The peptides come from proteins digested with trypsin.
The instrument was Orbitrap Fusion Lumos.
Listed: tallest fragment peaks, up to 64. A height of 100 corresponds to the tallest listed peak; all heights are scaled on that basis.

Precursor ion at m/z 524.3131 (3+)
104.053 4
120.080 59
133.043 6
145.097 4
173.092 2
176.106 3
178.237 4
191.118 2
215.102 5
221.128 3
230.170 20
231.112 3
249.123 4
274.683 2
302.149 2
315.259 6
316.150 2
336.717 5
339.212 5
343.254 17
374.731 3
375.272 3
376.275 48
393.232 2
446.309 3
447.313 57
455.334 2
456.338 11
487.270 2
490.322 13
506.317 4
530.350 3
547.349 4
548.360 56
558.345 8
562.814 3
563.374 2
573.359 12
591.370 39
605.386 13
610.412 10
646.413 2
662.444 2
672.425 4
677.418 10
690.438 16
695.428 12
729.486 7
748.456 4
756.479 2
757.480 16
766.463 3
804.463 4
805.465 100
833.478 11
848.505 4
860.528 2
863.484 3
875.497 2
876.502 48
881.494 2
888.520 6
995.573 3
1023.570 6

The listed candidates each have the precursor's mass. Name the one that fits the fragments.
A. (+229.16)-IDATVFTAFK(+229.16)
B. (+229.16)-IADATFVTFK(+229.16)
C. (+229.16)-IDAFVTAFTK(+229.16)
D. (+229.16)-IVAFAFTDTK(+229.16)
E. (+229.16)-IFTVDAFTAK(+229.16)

The answer is E, (+229.16)-IFTVDAFTAK(+229.16).

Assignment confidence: confident
Fragment ions: imm. F (120.080), int(TA-CO) (145.097), int(TA) (173.092), int(VD) (215.102), int(FT-CO) (221.128), whole tag (230.170), int(FT-H2O) (231.112), int(FT) (249.123), y3(2+) (274.683), a1 (315.259), int(TVD) (316.150), y4-H2O(2+) (339.212), b1 (343.254), y5-H2O(2+) (374.731), y1 (376.275), y2 (447.313), b2 (490.322), y3-H2O (530.350), y3 (548.360), a3 (563.374), b3-H2O (573.359), b3 (591.370), a4 (662.444), b4-H2O (672.425), y4-H2O (677.418), b4 (690.438), y4 (695.428), y5-H2O (748.456), y5 (766.463), b5 (805.465), a6 (848.505), y6-H2O (863.484), b6 (876.502), y6 (881.494), a7 (995.573), b7 (1023.570)